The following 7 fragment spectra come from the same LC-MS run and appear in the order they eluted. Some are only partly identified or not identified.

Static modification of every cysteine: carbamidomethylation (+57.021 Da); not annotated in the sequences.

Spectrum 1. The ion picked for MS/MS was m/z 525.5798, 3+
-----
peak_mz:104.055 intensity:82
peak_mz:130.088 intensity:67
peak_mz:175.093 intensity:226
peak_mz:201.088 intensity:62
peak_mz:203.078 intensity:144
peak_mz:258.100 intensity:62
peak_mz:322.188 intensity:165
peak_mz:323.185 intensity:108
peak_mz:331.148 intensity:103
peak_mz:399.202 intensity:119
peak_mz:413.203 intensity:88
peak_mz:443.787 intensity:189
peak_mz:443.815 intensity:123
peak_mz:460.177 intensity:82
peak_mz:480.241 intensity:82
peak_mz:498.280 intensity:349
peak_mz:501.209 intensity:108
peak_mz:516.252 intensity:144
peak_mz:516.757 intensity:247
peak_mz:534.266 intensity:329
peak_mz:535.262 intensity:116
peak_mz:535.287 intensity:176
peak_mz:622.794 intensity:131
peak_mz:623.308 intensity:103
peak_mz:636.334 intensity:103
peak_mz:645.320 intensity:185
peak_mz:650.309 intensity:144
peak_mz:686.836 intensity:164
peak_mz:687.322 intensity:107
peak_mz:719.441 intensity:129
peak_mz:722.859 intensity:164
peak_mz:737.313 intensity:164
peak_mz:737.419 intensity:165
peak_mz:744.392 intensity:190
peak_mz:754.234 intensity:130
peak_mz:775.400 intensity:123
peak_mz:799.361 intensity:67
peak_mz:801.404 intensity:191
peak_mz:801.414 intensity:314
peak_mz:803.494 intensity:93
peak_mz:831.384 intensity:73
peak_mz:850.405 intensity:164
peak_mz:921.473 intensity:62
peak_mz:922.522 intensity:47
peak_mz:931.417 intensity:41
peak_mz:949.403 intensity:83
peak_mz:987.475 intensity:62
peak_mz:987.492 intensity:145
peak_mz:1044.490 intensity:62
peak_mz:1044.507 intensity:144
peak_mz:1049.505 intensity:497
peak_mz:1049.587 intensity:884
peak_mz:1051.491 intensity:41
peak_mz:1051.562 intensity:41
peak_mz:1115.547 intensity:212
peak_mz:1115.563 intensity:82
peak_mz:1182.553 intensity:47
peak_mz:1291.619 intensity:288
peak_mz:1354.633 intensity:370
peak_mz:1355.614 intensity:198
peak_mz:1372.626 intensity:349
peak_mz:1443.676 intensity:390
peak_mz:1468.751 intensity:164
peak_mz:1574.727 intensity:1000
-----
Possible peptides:
1. MAQEAGWGVM(+15.99)VSHR - secure, 99%
Cleavages seen: 10 of 13
Protein's organism: Fasciola hepatica
What each peak is: immonium M at 104.055 | a2 at 175.093 | b3 at 331.148 | b4 at 460.177 | y4 at 498.280 | y11++ at 622.794 | y5 at 645.320 | y12++ at 686.836 | y6 at 744.392 | y7 at 801.404 | y8 at 987.475 | y9 at 1044.507 | y10 at 1115.547 | y12-H2O at 1354.633 | y12-NH3 at 1355.614 | y12 at 1372.626 | y13 at 1443.676 | prec at 1574.727

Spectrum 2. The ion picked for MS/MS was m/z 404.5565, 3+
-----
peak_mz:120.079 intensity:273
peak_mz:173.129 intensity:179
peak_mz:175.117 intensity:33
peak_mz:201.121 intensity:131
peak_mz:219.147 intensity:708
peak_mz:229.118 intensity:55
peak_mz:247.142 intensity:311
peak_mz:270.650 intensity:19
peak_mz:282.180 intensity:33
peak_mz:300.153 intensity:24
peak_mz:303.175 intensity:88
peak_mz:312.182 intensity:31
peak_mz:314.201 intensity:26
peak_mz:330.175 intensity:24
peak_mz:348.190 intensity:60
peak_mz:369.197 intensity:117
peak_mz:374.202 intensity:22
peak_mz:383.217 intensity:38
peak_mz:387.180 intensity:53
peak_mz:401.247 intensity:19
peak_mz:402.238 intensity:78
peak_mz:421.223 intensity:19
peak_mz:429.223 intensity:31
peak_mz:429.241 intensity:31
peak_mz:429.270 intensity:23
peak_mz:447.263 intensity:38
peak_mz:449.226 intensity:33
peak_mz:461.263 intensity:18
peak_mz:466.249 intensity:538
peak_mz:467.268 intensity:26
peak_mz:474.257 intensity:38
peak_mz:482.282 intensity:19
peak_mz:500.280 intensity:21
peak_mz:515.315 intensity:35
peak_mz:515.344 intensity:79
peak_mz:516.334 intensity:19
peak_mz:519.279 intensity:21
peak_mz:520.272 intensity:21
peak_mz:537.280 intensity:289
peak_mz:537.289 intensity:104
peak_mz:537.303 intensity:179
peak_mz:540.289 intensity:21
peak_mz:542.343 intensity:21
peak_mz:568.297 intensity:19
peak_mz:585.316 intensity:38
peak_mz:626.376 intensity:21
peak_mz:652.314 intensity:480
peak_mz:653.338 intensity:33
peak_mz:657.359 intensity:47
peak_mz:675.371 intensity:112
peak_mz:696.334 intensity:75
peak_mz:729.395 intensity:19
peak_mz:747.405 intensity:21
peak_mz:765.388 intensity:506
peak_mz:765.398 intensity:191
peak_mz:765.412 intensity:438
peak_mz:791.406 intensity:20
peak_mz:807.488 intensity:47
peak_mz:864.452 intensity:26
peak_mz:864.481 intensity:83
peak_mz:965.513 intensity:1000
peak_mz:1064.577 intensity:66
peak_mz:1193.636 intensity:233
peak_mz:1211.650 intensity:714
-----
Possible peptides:
1. FVTVIDAPGHR - secure, 99%
Cleavages seen: 10 of 10
Protein's organism: Fasciola hepatica
What each peak is: immonium F at 120.079 | VT-CO internal at 173.129 | y1 at 175.117 | VT internal at 201.121 | a2 at 219.147 | ID internal at 229.118 | b2 at 247.142 | IDA internal at 300.153 | y2 at 312.182 | b3-H2O at 330.175 | b3 at 348.190 | y3 at 369.197 | y7-H2O++ at 374.202 | b4-H2O at 429.241 | b4 at 447.263 | y4-NH3 at 449.226 | y4 at 466.249 | y9-H2O++ at 474.257 | b10++ at 519.279 | y5-NH3 at 520.272 | y5 at 537.289 | b5-H2O at 542.343 | y6 at 652.314 | b6-H2O at 657.359 | b6 at 675.371 | y7 at 765.398 | y8 at 864.481 | y9 at 965.513 | y10 at 1064.577 | prec at 1211.650

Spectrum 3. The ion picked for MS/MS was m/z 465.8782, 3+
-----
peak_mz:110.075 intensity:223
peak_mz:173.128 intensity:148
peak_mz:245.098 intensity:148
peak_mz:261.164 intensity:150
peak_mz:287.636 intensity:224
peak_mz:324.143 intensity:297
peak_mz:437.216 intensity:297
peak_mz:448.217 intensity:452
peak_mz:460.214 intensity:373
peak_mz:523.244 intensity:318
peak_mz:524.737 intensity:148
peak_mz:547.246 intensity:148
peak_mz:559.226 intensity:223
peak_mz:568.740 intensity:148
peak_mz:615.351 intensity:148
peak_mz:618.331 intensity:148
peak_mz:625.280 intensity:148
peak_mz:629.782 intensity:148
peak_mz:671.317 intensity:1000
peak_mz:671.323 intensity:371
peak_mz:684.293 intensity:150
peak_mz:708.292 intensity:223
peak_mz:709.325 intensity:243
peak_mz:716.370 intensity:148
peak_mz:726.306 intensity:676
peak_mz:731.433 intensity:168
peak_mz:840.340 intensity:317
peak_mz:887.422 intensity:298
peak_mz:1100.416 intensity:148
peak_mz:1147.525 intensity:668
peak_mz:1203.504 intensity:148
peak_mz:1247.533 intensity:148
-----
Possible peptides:
1. M(+15.99)TVAHMWFDNK - favoured, 75%
2. MTVAHM(+15.99)WFDNK - outside chance, 15%
Localization is not certain.
Protein's organism: Fasciola hepatica
What each peak is, assuming the first: y4 at 523.244 | y8++ at 524.737 | b9-H2O++ at 559.226 | y5 at 709.325 | y9 at 1147.525

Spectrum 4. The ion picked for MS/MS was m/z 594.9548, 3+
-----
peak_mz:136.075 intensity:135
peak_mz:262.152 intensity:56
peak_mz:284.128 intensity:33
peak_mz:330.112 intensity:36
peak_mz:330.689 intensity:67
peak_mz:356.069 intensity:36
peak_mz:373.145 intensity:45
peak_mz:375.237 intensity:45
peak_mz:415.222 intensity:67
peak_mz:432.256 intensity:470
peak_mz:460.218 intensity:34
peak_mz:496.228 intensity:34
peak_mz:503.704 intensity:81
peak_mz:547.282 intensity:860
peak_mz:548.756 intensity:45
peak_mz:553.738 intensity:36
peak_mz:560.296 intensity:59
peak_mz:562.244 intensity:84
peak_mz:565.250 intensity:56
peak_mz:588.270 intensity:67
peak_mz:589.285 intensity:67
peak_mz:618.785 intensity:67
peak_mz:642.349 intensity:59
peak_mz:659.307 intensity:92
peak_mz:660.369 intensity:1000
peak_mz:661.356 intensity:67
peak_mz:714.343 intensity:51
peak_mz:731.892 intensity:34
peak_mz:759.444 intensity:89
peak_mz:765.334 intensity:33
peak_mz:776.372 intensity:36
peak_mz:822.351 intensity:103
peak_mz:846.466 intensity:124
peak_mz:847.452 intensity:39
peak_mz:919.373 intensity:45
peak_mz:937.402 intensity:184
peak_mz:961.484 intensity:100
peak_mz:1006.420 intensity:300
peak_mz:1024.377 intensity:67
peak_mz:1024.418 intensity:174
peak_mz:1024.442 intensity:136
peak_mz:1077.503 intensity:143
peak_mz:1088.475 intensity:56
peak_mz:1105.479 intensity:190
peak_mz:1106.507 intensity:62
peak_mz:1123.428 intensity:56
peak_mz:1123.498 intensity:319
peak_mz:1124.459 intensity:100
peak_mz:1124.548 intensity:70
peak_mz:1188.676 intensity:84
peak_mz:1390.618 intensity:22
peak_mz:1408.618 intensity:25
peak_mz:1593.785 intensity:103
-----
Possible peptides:
1. SKDQEAYDSVIDGLSR - secure, 99%
Cleavages seen: 10 of 15
Protein's organism: Fasciola hepatica
What each peak is: immonium Y at 136.075 | y2 at 262.152 | y6++ at 330.689 | y3 at 375.237 | y4-NH3 at 415.222 | y4 at 432.256 | b9-H2O++ at 503.704 | y5 at 547.282 | b10-NH3++ at 553.738 | b10++ at 562.244 | b5 at 588.270 | prec-NH3+++ at 589.285 | b11++ at 618.785 | y6-H2O at 642.349 | b6 at 659.307 | y6 at 660.369 | y7 at 759.444 | b7 at 822.351 | y8 at 846.466 | b8-H2O at 919.373 | b8 at 937.402 | y9 at 961.484 | b9-H2O at 1006.420 | b9 at 1024.418 | b10-H2O at 1105.479 | b10 at 1123.498 | y10 at 1124.548 | b13-H2O at 1390.618 | b13 at 1408.618

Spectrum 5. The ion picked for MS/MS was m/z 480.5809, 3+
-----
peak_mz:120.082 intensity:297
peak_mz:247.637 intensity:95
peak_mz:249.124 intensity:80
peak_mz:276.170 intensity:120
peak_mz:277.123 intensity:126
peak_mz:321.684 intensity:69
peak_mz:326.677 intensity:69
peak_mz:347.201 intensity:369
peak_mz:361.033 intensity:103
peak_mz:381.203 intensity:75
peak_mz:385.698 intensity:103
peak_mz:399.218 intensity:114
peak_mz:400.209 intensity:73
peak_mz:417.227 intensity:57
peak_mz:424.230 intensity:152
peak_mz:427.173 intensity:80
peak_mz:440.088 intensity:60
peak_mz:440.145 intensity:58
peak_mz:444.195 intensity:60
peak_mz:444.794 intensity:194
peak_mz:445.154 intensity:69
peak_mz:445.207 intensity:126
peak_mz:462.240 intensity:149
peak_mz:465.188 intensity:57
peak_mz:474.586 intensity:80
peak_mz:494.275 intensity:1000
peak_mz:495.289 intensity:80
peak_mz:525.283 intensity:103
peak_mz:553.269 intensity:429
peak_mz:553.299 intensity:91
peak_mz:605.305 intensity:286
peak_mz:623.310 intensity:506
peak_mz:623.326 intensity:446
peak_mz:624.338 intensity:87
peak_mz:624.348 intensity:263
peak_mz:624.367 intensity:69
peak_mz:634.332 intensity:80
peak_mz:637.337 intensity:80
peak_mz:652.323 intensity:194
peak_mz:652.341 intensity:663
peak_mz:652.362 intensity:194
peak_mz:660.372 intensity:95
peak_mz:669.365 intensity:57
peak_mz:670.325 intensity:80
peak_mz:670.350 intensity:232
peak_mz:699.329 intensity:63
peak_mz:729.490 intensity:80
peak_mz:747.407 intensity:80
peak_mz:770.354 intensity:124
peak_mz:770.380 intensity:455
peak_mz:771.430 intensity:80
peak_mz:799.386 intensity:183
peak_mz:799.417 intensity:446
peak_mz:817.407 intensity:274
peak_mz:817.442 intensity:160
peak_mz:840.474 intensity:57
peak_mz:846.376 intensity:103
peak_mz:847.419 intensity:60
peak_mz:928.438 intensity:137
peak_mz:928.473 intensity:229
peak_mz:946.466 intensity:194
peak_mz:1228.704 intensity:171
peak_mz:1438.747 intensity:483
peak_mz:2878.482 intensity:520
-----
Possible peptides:
1. EGVREVFEFATR - probable, 90%
Cleavages seen: 5 of 11
Protein's organism: Fasciola hepatica
What each peak is: immonium F at 120.082 | y4++ at 247.637 | y2 at 276.170 | b6-H2O++ at 326.677 | y3 at 347.201 | y6++ at 385.698 | b7-H2O++ at 400.209 | b4-H2O at 424.230 | prec-H2O+++ at 474.586 | y4 at 494.275 | b5-H2O at 553.269 | y5-H2O at 605.305 | y5 at 623.310 | b6-H2O at 652.341 | b6 at 670.350 | y6 at 770.380 | b7-H2O at 799.417 | b7 at 817.407 | b8-H2O at 928.438 | b8 at 946.466

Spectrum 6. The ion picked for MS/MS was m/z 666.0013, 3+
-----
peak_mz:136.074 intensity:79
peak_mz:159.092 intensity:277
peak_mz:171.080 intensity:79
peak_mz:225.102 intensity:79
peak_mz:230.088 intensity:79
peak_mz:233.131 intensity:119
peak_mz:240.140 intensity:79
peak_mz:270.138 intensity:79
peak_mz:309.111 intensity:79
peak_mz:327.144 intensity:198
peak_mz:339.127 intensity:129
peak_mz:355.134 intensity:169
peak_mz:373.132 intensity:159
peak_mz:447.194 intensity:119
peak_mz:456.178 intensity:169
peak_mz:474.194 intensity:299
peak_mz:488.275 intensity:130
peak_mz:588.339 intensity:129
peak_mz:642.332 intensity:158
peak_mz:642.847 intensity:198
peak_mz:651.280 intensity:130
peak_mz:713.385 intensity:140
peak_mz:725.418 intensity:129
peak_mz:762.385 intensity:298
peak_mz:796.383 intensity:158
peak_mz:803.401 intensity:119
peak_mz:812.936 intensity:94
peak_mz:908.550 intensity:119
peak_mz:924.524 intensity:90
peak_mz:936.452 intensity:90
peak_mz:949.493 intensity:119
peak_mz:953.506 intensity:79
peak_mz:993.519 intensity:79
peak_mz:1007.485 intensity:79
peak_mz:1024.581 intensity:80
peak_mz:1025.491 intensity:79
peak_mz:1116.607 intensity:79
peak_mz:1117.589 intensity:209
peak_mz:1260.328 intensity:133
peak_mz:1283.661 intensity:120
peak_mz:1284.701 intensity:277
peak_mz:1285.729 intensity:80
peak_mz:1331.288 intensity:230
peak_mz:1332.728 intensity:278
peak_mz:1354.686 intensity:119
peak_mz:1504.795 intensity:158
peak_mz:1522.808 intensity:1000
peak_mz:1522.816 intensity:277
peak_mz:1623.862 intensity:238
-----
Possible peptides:
1. EGWTPAAPYDAIHVGAAAAK - probable, 90%
Cleavages seen: 6 of 19
Protein's organism: Fasciola hepatica
What each peak is: immonium Y at 136.074 | immonium W at 159.092 | b3-H2O at 355.134 | b4-H2O at 456.178 | b4 at 474.194 | y6 at 488.275 | y13++ at 642.332 | y15++ at 713.385 | y17-H2O++ at 803.401 | y13 at 1283.661 | y14 at 1354.686 | y16-H2O at 1504.795 | y16 at 1522.808 | y17 at 1623.862

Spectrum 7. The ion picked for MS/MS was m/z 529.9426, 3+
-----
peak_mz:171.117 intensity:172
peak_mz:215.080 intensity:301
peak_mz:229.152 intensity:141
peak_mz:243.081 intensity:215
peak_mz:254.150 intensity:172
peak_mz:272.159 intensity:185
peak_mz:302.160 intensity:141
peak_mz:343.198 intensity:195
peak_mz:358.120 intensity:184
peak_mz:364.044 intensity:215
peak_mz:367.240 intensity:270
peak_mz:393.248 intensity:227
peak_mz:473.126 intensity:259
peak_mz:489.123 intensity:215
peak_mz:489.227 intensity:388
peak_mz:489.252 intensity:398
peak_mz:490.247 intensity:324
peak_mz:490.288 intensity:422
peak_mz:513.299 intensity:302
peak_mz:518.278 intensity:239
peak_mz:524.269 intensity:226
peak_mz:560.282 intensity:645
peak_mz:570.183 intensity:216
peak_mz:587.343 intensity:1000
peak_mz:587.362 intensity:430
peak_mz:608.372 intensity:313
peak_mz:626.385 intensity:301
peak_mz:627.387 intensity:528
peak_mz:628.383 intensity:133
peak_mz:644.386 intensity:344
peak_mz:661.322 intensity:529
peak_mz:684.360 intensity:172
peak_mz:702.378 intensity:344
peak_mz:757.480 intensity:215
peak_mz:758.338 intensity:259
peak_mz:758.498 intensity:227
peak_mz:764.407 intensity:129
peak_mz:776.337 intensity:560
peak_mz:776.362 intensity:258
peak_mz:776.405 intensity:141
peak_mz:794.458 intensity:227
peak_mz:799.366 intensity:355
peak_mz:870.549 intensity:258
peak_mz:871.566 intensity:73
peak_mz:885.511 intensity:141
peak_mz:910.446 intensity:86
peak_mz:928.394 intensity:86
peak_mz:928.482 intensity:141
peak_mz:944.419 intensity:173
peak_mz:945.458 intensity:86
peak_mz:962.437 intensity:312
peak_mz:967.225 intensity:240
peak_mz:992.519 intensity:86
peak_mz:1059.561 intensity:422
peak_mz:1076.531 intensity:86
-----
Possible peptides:
1. VATLQLWDTAGQER - probable, 90%
Cleavages seen: 6 of 13
Protein's organism: Fasciola hepatica
What each peak is: b3-H2O at 254.150 | b3 at 272.159 | TLQ internal at 343.198 | b4-H2O at 367.240 | b5 at 513.299 | prec-NH3+++ at 524.269 | y5 at 560.282 | b6-H2O at 608.372 | b6 at 626.385 | y6 at 661.322 | y7-H2O at 758.338 | y7 at 776.362 | b7-H2O at 794.458 | y8-H2O at 944.419 | y8 at 962.437

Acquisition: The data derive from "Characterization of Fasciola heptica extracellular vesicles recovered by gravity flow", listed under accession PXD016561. The material is from Fasciola hepatica. Sample details: material: extracellular vesicles from excretory-secretory products; time: adult stage, 5 h culture; extract: gravity flow dialysis isolation. Digested with trypsin.